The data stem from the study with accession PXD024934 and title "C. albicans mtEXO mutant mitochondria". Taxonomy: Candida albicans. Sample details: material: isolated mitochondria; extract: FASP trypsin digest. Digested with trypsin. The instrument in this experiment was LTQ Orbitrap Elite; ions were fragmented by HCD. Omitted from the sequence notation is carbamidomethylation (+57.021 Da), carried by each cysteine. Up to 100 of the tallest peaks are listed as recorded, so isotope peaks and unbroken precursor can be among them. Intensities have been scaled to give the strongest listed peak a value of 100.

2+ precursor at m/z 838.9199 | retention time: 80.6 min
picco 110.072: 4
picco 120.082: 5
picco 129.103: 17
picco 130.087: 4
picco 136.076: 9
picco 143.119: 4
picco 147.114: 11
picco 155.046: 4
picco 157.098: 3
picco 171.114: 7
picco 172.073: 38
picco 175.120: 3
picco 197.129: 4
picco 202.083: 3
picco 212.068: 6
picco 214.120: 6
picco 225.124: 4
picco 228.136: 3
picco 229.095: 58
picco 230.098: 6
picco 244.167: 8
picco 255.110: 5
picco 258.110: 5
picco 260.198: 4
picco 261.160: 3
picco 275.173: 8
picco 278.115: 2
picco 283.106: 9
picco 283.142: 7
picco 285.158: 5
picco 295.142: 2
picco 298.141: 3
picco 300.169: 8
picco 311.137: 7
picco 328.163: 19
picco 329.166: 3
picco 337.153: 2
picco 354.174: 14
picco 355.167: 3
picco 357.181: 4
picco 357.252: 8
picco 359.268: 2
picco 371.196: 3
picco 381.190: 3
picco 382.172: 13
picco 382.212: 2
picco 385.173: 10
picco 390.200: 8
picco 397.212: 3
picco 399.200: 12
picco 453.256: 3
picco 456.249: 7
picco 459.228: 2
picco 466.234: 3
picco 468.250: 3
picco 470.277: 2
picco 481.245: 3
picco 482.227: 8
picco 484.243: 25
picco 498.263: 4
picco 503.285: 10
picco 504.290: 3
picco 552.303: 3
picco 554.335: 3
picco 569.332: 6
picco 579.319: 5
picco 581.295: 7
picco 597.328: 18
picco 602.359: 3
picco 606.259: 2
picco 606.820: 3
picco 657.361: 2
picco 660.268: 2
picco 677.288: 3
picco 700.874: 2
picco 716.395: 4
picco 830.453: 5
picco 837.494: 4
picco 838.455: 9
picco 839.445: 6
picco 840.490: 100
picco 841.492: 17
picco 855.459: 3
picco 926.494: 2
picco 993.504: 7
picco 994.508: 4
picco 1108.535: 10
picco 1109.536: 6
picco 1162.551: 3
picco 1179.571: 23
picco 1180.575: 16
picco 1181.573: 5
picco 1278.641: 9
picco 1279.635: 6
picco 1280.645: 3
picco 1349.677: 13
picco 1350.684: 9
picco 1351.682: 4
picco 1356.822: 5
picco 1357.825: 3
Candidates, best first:
1) NGGVAVADYNNVLDGAK [99%]
Mods: none; Elemental formula: C71H113N21O26; Calculated mass: 1675.8166 Da; Error: +5.2 ppm; Matched intensity: 51%; Bonds covered: 13 of 16; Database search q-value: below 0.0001; From protein: Peroxisomal hydratase-dehydrogenase-epimerase (FOX2, A0A1D8PJ13); Protein positions: 64-80; Species: Candida albicans
Peak identities:
y1-H2O 129.103
y1-NH3 130.087
immonium Y 136.076
VA-CO internal 143.119
y1 147.114
b2-NH3 155.046
GV internal 157.098
VA internal 171.114
b2 172.073
b3-NH3 212.068
NV internal 214.120
GVA internal 228.136
b3 229.095
b3 iso1 230.098
y3 275.173
YN internal 278.115
GGVA internal 285.158
a4 300.169
b4-NH3 311.137
b4 328.163
b4 iso1 329.166
AVAD internal 357.181
b5-H2O 381.190
b5-NH3 382.172
y4 390.200
b5 399.200
b6-NH3 481.245
y5 503.285
y5 iso1 504.290
y6 602.359
y7 716.395
y9 993.504
y9 iso1 994.508
y10 1108.535
y10 iso1 1109.536
y11-NH3 1162.551
y11 1179.571
y11 iso1 1180.575
y11 iso2 1181.573
y12 1278.641
y12 iso1 1279.635
y12 iso2 1280.645
y13 1349.677
y13 iso1 1350.684
y13 iso2 1351.682